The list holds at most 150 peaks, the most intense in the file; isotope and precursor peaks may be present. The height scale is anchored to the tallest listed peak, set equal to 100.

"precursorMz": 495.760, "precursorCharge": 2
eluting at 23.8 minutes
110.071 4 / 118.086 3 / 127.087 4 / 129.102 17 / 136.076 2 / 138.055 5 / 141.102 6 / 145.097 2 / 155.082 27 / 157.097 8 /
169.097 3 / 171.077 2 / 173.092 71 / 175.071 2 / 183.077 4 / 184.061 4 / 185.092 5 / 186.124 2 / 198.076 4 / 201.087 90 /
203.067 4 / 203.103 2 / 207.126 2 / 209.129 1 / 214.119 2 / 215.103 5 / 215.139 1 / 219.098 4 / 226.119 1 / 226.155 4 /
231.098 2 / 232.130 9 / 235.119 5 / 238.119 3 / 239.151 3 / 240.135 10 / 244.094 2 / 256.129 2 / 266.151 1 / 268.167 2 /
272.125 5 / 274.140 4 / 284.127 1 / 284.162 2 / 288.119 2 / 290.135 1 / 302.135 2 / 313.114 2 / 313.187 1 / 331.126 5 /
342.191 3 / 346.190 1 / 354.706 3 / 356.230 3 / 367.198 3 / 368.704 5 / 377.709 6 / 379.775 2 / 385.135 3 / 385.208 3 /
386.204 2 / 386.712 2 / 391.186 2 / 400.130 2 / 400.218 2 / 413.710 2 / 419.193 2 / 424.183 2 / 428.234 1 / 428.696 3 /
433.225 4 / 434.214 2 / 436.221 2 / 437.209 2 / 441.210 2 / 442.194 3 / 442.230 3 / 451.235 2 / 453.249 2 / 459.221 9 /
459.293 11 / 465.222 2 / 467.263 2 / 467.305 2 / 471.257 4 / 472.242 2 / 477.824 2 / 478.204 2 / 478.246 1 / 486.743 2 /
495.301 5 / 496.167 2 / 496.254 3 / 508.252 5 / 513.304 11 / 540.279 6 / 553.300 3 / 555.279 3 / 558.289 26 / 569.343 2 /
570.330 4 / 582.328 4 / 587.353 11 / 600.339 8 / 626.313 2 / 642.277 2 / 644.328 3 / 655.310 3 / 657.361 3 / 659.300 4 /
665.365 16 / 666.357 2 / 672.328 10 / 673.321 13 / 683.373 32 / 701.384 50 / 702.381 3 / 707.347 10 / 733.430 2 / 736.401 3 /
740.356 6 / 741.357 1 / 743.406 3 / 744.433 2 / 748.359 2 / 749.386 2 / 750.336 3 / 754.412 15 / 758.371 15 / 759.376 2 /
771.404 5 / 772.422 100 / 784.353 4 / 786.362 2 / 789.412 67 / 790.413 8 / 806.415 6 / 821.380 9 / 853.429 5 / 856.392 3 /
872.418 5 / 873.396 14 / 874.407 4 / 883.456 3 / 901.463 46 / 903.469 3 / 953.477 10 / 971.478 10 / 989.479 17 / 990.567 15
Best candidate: KPSSLSTAEA
How sure: 99%
Alternatives: none found
Modified residues: none; Chemical formula: C41H71N11O17; Calculated mass: 989.5029 Da; Backbone bonds with an ion: 8 of 9; Source protein: Mitotic interactor and substrate of PLK1 (MISP, Q8IVT2); Organism: Homo sapiens; Observed mass: 989.505 Da; Order not fixed by the main ion series: K1-P2
Assigned peaks:
201.087	y2-H2O
209.129	b2-NH3
219.098	y2
226.155	b2
272.125	y3-H2O
284.127	TAE-H2O internal
290.135	y3
302.135	TAE internal
313.187	b3
342.191	b7-H2O(2+)
377.709	b8-H2O(2+)
385.208	PSSL internal
386.712	b8(2+)
391.186	y4
400.218	b4
442.230	b9-H2O(2+)
451.235	b9(2+)
472.242	PSSLS internal
513.304	b5
582.328	b6-H2O
600.339	b6
683.373	b7-H2O
701.384	b7
754.412	b8-H2O
772.422	b8
883.456	b9-H2O
901.463	b9
Looks chimeric with: AESDQKVNV [z=2] - y1 118.086, y2 232.130, b3 288.119, y4 459.293, y5 587.353, b6 659.300, y6 702.381, b7 758.371, y7 789.412, b8 872.418

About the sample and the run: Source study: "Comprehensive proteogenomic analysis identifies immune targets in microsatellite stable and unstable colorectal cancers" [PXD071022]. Sampled organism(s): Homo sapiens. Protease treatment was omitted before the peptides were measured. These spectra were measured on Orbitrap Ascend.